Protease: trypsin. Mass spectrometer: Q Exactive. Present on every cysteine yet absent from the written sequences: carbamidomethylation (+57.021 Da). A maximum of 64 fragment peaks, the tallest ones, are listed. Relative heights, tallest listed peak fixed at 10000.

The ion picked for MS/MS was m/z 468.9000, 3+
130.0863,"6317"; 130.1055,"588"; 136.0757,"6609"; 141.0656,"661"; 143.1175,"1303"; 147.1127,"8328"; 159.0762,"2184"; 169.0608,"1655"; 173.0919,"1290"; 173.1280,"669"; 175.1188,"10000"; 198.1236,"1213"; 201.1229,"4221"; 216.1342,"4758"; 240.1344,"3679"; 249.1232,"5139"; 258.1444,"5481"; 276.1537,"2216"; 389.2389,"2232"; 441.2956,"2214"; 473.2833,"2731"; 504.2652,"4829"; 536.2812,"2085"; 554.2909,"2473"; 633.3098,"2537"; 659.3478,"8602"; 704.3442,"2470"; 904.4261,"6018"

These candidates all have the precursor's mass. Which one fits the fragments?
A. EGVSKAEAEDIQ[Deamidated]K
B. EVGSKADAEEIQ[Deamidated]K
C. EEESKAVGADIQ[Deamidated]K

EGVSKAEAEDIQ[Deamidated]K, listed as A.

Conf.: 0.99
What each peak is: y1-NH3 = 130.0863; y1 = 147.1127; a2 = 159.0762; b2-H2O = 169.0608; internal-SK-H2O = 198.1236; internal-SK = 216.1342; a3 = 258.1444; y2 = 276.1537; y3 = 389.2389; y4 = 504.2652; b6-H2O = 554.2909; y5 = 633.3098; y6 = 704.3442; y8 = 904.4261